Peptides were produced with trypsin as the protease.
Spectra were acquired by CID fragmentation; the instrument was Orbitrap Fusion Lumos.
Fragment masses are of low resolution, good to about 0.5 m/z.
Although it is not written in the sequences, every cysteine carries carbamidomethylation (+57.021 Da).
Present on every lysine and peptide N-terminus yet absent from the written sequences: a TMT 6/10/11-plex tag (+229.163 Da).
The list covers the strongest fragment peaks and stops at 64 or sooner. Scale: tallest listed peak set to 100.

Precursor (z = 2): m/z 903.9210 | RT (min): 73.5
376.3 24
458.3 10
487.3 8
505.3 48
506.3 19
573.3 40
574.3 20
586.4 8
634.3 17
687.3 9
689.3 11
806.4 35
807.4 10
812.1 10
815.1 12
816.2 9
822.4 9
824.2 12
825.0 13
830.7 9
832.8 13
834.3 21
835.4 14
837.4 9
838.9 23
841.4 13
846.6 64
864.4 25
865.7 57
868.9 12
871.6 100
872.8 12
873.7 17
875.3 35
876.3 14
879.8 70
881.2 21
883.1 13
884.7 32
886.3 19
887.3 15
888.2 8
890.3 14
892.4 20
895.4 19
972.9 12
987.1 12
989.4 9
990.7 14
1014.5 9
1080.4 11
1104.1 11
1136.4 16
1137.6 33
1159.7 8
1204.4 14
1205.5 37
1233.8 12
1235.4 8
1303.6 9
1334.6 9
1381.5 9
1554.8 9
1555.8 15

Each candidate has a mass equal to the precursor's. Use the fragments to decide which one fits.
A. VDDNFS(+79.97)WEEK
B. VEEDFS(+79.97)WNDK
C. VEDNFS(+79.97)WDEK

C, i.e. VEDNFS(+79.97)WDEK.

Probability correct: 0.99
Fragment matches: y1 = 376.3, b2 = 458.3, y2-H2O or y5++ = 487.3, y2 = 505.3, y2 isotope = 506.3, b3 = 573.3, b4 = 687.3, y4 = 806.4, y4 isotope = 807.4, b5 = 834.3, b5 isotope = 835.4